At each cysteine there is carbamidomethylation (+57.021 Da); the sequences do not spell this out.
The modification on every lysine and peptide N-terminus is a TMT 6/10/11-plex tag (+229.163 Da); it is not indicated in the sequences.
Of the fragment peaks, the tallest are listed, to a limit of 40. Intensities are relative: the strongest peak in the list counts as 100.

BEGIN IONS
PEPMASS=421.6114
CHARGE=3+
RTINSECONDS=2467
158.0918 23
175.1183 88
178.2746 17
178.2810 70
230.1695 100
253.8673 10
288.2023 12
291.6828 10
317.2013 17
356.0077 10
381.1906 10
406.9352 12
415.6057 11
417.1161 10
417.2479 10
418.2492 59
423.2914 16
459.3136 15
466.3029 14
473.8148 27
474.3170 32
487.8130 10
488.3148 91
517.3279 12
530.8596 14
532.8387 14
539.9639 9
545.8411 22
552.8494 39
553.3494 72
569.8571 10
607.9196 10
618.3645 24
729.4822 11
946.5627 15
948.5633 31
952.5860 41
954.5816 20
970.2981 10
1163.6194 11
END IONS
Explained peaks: y1 (175.1183), y2 (288.2023), y5^2 (423.2914), y6^2 (473.8148), b1 (317.2013), b2 (418.2492), b4 (618.3645), b5^2 (488.3148), y1-17 (158.0918), y4-17 (729.4822), prec-18^3 (415.6057), cleaved tag (230.1695), y6^2 iso1 (474.3170)
Best match: STVTKLR 99%
PTMs: only the fixed ones
Molecular formula: C50[13C]8H105N13[15N]2O15
Calculated monoisotopic mass: 1261.8124 Da
Matched intensity: 49%
Bonds covered: 5 of 6
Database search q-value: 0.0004
Precursor neutral mass: 1261.812 Da
Residues the ladder does not order: V3-T4

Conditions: Species in the dataset: Canis lupus familiaris and Angiostrongylus vasorum. The sample: material: plasma (citrate); health: healthy; tmt channels: Angiostrongylus vasorum ESP-treated and PBS control, 5 dogs each; extract: post-polymer N-terminal peptides (TAILS). Digestion: trypsin. The instrument in this experiment was Orbitrap Fusion Lumos; ions were fragmented by HCD.